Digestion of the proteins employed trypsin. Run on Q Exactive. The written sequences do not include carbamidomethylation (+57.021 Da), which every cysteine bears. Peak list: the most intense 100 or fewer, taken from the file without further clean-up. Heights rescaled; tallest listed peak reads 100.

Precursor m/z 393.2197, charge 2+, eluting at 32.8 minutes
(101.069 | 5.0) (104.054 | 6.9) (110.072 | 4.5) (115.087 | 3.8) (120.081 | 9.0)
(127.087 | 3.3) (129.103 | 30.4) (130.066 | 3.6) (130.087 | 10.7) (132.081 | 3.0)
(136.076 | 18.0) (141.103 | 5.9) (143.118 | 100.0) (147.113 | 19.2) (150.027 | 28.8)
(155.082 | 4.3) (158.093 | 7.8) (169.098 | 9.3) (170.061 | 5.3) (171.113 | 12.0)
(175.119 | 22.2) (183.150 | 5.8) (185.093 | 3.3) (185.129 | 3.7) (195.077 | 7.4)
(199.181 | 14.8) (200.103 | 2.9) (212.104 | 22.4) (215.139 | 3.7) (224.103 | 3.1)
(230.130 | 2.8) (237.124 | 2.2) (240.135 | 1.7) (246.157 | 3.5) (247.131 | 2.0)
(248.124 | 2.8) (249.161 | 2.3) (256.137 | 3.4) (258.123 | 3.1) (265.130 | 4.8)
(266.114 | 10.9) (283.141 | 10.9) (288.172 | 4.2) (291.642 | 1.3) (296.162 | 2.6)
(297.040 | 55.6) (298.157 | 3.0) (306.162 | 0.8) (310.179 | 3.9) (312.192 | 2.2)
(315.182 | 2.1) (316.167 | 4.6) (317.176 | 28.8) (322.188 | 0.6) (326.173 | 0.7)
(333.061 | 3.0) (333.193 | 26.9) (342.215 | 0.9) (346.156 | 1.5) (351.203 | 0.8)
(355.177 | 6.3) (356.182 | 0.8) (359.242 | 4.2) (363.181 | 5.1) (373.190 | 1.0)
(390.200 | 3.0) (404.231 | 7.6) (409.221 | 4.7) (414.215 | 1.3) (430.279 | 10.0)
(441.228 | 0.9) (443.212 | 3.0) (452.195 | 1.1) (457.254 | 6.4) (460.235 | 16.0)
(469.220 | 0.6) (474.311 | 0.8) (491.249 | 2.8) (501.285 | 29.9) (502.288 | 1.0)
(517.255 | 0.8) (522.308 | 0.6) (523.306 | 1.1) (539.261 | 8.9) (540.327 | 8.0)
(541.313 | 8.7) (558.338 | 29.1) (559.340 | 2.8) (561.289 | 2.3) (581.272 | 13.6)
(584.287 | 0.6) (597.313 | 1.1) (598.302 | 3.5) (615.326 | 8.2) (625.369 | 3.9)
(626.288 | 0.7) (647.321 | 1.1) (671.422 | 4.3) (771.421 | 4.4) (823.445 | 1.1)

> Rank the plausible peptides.
GINPAWK
Assignment confidence: confident, 99%

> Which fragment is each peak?
y1 (147.113) | y2 (333.193) | y3 (404.231) | y4 (501.285) | y5 (615.326) | b2 (171.113) | y1-18 (129.103) | y1-17 (130.087) | y2-18 (315.182) | y2-17 (316.167) | y5-17 (598.302) | a2 (143.118) | int NPA (283.141) | int PAW (355.177) | int NPAW (469.220) | int PAW 13C (356.182) | y4 13C (502.288)

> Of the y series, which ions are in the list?
y1, y2, y3, y4 and y5.

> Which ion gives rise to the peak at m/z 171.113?
That's b2 at m/z 171.113, in other words the first 2 residues (GI), charge 1+.